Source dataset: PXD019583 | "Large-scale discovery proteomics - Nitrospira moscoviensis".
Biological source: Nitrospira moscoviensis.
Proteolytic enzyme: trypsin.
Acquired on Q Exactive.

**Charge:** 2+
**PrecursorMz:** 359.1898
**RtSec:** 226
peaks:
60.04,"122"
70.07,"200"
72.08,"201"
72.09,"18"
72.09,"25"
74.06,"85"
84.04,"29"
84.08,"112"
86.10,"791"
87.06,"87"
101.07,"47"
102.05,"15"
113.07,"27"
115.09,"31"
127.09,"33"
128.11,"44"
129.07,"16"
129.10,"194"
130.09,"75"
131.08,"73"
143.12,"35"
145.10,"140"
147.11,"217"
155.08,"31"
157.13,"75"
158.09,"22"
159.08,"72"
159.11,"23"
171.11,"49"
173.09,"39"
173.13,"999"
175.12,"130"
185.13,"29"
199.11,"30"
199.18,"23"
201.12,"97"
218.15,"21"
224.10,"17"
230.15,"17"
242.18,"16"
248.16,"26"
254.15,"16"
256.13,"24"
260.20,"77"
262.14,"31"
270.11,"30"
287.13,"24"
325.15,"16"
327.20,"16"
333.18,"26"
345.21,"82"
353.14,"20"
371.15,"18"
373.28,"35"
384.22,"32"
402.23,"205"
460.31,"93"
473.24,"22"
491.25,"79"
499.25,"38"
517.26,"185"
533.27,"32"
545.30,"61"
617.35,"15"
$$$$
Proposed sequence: SLDGPTK 99%
Formula: C30H52N8O12 | Intensity explained: 67% | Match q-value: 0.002 | From protein: Urate oxidase N-terminal domain-containing protein (NITMOv2_4065, A0A0K2GHX6) | Observed mass: 716.365 Da | Stretches of unproven order: S1-L2
Fragment matches:
60.04  a1
70.07  immonium P
74.06  immonium T
84.08  immonium K-NH3
86.10  immonium L/I
127.09  GP-CO internal
129.10  y1-H2O
130.09  y1-NH3
147.11  y1
155.08  GP internal
171.11  PT-CO internal
173.13  a2
199.11  PT internal
201.12  b2
230.15  y2-H2O
248.16  y2
256.13  GPT internal
270.11  DGP internal
327.20  y3-H2O
345.21  y3
371.15  DGPT internal
384.22  y4-H2O
402.23  y4
499.25  y5-H2O
517.26  y5